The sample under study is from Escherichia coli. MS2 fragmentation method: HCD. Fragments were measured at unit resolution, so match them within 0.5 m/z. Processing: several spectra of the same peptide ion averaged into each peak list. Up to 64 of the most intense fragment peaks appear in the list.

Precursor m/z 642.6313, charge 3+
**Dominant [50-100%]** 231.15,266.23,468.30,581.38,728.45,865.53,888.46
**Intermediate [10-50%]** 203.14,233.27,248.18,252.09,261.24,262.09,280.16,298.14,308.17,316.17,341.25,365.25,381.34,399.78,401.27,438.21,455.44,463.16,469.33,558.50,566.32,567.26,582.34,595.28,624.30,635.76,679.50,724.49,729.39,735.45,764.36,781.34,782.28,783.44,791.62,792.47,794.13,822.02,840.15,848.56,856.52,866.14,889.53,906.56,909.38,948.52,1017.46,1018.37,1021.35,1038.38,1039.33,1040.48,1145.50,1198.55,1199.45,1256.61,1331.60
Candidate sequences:
1. N[Deamidated]DINHWQEC[Carbamidomethyl]FISDL[Label:13C(6)]K | 0.65
2. NDIN[Deamidated]HWQEC[Carbamidomethyl]FISDL[Label:13C(6)]K | 0.30
Species: Escherichia coli
Assignments (first sequence):
- 203.14: a2
- 231.15: b2
- 248.18: y2-H2O
- 266.23: y2
- 298.14: b5++
- 316.17: a3
- 381.34: y3
- 455.44: b7++
- 468.30: y4
- 469.33: y4 M+1
- 581.38: y5
- 582.34: y5 M+1
- 595.28: b5
- 728.45: y6
- 729.39: y6 M+1
- 764.36: b6-NH3 or b12-H2O++
- 781.34: b6
- 822.02: b13-H2O++
- 848.56: y13++
- 888.46: y7
- 889.53: y7 M+1
- 909.38: b7
- 1017.46: y8
- 1018.37: y8 M+1
- 1038.38: b8
- 1039.33: b8 M+1
- 1145.50: y9
- 1198.55: b9
- 1199.45: b9 M+1
- 1331.60: y10